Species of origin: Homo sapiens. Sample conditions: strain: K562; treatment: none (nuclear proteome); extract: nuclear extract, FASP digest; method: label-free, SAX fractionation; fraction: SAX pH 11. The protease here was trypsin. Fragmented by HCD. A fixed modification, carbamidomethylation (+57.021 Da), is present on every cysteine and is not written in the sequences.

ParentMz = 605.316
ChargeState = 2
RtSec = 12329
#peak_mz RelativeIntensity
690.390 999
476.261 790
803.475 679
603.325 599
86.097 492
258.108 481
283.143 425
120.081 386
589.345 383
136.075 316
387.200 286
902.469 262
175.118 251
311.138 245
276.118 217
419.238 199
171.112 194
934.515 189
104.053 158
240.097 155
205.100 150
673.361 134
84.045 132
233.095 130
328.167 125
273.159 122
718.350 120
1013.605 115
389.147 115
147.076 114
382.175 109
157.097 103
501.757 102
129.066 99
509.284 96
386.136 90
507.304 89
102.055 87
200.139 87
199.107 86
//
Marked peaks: y6 at 690.390; y4 at 476.261; y7 at 803.475; imm L/I at 86.097; b3-H2O at 258.108; imm F at 120.081; y5 at 589.345; y1 at 175.118; b3 at 276.118; y3 at 419.238; internal LG at 171.112; y8 at 934.515; imm M at 104.053; internal TM-CO at 205.100; y6-NH3 at 673.361; internal TM at 233.095; b4-H2O at 389.147; a2 at 147.076; y9-H2O++ at 509.284
Candidates:
1. SSTMLTLGPFR, 0.99
Modifications: none
Organism: Homo sapiens